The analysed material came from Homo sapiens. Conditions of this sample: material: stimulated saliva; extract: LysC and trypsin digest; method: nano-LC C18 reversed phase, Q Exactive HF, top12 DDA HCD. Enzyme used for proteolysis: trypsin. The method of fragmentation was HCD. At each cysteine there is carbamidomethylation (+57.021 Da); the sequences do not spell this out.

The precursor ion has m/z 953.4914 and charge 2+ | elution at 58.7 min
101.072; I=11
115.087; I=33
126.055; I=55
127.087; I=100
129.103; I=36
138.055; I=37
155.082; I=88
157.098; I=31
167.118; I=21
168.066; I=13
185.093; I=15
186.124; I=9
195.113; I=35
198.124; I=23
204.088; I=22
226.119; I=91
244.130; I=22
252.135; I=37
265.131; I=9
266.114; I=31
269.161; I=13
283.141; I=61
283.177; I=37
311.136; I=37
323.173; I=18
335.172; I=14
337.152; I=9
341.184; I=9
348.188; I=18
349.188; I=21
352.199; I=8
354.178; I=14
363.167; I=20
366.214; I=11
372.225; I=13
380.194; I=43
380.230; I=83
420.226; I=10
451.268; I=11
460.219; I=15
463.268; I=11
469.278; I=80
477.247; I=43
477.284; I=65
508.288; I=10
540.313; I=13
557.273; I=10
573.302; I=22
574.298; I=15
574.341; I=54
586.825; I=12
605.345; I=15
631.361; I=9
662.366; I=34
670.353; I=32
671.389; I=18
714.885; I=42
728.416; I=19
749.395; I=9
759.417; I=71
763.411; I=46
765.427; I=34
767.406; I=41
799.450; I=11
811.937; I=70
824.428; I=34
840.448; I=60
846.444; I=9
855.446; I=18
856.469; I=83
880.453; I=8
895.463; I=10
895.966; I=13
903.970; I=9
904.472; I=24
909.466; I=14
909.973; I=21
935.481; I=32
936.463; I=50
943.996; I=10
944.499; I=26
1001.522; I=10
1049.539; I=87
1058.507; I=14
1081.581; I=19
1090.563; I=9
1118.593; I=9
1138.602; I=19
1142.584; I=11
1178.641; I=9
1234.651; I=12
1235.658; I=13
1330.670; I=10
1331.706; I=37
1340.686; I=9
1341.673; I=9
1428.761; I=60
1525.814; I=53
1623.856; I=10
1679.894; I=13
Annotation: y4 348.188; y6 573.302; y7 670.353; y8 767.406; y9 824.428; y11 1049.539; y13 1234.651; y14 1331.706; y15 1428.761; y15^2+ 714.885; y16 1525.814; y16^2+ 763.411; y17^2+ 811.937; y18 1679.894; y18^2+ 840.448; y19^2+ 904.472; b2 226.119; b3 283.141; b4 380.194; b5 477.247; b6 574.298; b9 856.469; b11 1081.581; b12 1138.602; b13 1235.658; y1-H2O 129.103; y8-H2O 749.395; y19-NH3^2+ 895.966; b3-H2O 265.131; b3-NH3 266.114; b4-NH3 363.167; b5-NH3 460.219; b6-NH3 557.273; a2 198.124; a4 352.199; prec-H2O^2+ 943.996; prec-NH3^2+ 944.499; internal-GP-CO 127.087; internal-GP 155.082; internal-PP-CO 167.118; internal-GK 186.124; internal-PP 195.113; internal-GPP 252.135; internal-PGK 283.177; internal-PPQ 323.173; internal-GPPP 349.188; internal-PPGK 380.230; internal-PPPQ 420.226; internal-PPPGK 477.284; internal-PGKPQ 508.288; internal-PPGKPQ 605.345; Imm-Q 101.072
ID: PQGPPPPGKPQGPPPQGGSK isolated at M+1
Conf.: 90%
PTMs: none
Formula: C85H133N25O25
Matched intensity: 65%
Bonds covered: 13 of 19
Protein: Basic salivary proline-rich protein 2 (PRB2, P02812)
Species: Homo sapiens
Neutral mass: 1904.968 Da (M+1 peak)
Order taken from the database: G8-K9, P10-Q11, P15-Q16, G17-K20